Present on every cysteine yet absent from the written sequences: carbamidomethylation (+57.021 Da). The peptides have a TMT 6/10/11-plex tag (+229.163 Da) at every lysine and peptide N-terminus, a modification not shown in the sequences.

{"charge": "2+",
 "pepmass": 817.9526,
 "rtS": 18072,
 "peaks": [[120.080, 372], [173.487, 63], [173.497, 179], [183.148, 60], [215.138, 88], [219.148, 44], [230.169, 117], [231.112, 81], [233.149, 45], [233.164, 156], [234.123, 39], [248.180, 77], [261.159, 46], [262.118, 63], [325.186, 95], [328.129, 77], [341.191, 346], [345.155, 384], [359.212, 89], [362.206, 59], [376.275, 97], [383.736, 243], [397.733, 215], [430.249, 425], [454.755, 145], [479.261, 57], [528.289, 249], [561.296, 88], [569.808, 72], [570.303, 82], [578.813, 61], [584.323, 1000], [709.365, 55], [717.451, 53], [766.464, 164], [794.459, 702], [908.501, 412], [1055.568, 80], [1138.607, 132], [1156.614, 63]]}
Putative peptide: EAPGPINFTVFLT
Chance of being right: 0.99
Mass error: -0.7 ppm; Intensity explained: 61%; Backbone bonds with an ion: 8 of 12; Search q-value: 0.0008; Neutral mass: 1633.891 Da; Cleavage: one end was not made by the enzyme
Peak annotations: [(120.080, "immonium F"), (215.138, "y2-18"), (230.169, "intact tag"), (233.149, "y2"), (233.164, "internal FL-28"), (234.123, "internal NF-28"), (261.159, "internal FL"), (262.118, "internal NF"), (325.186, "internal PIN"), (359.212, "b1"), (362.206, "y3-18"), (430.249, "b2"), (479.261, "internal PGPIN"), (584.323, "b4"), (766.464, "a6"), (794.459, "b6"), (908.501, "b7"), (1055.568, "b8"), (1138.607, "b9-18"), (1156.614, "b9")]

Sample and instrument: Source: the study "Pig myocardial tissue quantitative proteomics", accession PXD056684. The sample derives from Sus scrofa domesticus. The sample: strain: Large White; material: myocardial tissue. Enzymatic digestion was performed using trypsin. Mass spectrometer Orbitrap Fusion, fragmentation HCD.